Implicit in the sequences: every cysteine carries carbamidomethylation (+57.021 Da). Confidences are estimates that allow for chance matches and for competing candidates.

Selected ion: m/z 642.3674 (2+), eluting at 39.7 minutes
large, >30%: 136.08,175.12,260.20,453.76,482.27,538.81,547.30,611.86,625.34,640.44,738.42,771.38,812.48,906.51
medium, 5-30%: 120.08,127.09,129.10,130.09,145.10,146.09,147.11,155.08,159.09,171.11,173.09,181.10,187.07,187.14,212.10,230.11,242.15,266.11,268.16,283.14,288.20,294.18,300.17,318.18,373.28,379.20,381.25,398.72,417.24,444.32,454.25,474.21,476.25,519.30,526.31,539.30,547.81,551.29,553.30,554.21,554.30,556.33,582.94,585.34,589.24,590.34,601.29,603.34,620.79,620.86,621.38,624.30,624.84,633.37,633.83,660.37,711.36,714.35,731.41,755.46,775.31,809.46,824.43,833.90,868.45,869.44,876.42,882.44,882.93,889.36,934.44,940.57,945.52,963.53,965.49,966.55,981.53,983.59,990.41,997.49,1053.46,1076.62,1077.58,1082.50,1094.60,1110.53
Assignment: ATQK[Carbamyl]GDPVAILK (0.90)
Modified residues: carbamylation on K4; Molecular formula: C56H98N16O18; Calculated mass: 1282.7245 Da; Matched intensity: 28%; Backbone bonds with an ion: 8 of 11; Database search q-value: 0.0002; From protein: Ribosome-binding protein 1 (RRBP1, Q9P2E9); Position in protein: 688-699; Protein's organism: Homo sapiens; Neutral mass: 1282.720 Da
Peak annotations: y8 (812.48), y6 (640.44), y2 (260.20), b3-H2O (283.14), y9-NH3 (966.55), y1 (147.11), y1-H2O (129.10), y10-NH3 2+ (547.81), y4 (444.32), p-H2O 2+ (633.37), y7 (755.46), b2-H2O (155.08), y3 (373.28), y10-NH3 (1094.60), b2 (173.09), y1-NH3 (130.09), a2 (145.10), int. PVAI (381.25), y10 2+ (556.33), int. PVA (268.16)

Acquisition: In terms of species, the sample is from Homo sapiens. Digest: trypsin. Peptides were fragmented with HCD and the spectra were recorded on Orbitrap Exploris 480.